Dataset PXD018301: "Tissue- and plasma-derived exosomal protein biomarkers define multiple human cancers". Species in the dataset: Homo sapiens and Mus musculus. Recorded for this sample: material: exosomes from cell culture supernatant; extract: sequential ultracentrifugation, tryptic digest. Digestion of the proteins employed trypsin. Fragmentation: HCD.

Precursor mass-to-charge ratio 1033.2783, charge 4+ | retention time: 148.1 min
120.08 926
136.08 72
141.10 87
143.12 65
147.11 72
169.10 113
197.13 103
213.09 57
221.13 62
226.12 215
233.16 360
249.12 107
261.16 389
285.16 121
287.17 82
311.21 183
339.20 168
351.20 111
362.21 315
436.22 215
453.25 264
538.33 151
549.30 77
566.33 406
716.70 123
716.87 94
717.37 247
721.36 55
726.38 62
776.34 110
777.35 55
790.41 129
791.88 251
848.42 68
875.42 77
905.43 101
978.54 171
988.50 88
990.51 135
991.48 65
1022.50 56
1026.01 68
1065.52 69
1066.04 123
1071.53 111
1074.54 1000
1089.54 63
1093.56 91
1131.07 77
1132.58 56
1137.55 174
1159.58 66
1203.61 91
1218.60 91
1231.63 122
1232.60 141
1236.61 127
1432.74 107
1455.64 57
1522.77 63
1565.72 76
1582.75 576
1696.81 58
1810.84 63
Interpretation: FLTPDFTSLDVLTFAGSGIPAGINIPNYDDLRQTEGFK
Match probability: 0.99
Error: +3.8 ppm
Share of listed intensity explained: 75%
Cleavages seen: 19 of 37
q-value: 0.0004
Stretches of unproven order: F1-L2, P4-F6, T7-L9, L12-A15, G16-S17, G22-I23, P26-D29, L31-E35, G36-F37
Peaks accounted for: 120.08 immonium F, 136.08 immonium Y, 141.10 int. PA-CO, 147.11 y1, 169.10 int. PA, 213.09 int. PD, 221.13 int. FT-CO, 226.12 int. PAG, 233.16 a2, 249.12 int. FT, 261.16 b2, 285.16 int. GIN, 339.20 int. GIPA, 351.20 y3, 362.21 b3, 453.25 int. PAGIN, 566.33 int. PAGINI, 716.70 y19+++, 721.36 b6, 791.88 y13++, 848.42 y14++, 905.43 y15++, 978.54 y8, 990.51 y17++, 1022.50 b9, 1026.01 y18++, 1065.52 y19-H2O++, 1066.04 y19-NH3++, 1074.54 y19++, 1093.56 y9, 1131.07 y20++, 1137.55 b10, 1159.58 y21++, 1218.60 b11-H2O, 1231.63 y23++, 1236.61 b11, 1432.74 b13-H2O, 1565.72 y13-NH3, 1582.75 y13